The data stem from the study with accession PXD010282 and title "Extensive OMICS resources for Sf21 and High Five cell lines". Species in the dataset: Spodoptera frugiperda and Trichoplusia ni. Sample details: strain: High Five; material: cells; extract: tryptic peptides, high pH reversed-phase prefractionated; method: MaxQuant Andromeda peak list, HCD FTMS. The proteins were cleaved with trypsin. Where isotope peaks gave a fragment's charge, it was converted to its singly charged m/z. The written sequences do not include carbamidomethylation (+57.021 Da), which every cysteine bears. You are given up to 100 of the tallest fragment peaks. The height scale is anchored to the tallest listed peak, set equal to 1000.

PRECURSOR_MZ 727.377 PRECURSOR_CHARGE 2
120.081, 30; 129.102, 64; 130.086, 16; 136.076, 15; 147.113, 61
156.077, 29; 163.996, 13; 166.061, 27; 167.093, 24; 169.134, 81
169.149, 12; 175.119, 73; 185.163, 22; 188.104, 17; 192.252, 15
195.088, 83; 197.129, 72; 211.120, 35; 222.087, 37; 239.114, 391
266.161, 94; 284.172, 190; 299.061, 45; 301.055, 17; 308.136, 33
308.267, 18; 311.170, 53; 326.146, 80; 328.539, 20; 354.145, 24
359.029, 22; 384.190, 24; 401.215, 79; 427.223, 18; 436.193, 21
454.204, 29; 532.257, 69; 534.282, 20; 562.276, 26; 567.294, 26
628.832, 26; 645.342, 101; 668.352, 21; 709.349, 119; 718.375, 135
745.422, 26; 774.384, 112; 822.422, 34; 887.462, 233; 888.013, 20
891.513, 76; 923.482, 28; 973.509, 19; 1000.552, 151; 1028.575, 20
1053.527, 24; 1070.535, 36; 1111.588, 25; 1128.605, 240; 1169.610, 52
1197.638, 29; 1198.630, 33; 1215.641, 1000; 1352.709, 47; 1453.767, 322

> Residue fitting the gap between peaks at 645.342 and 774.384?
The peaks are 129.042 apart, matching glutamate (E) with residue mass 129.043.

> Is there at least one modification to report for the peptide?
The answer is no.

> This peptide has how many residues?
Number of residues: 12.

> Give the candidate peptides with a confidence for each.
THSQLLELMPER (confidence 0.99)

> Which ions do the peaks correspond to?
m/z 175.12: y1
m/z 401.22: y3
m/z 532.26: y4
m/z 645.34: y5
m/z 774.38: y6
m/z 887.46: y7
m/z 1000.55: y8
m/z 1128.61: y9
m/z 1215.64: y10
m/z 1352.71: y11
m/z 239.11: b2
m/z 326.15: b3
m/z 454.20: b4
m/z 567.29: b5
m/z 384.19: y3-NH3
m/z 1111.59: y9-NH3
m/z 1197.64: y10-H2O
m/z 308.14: b3-H2O
m/z 436.19: b4-H2O
m/z 211.12: a2
m/z 718.38: prec-H2O²⁺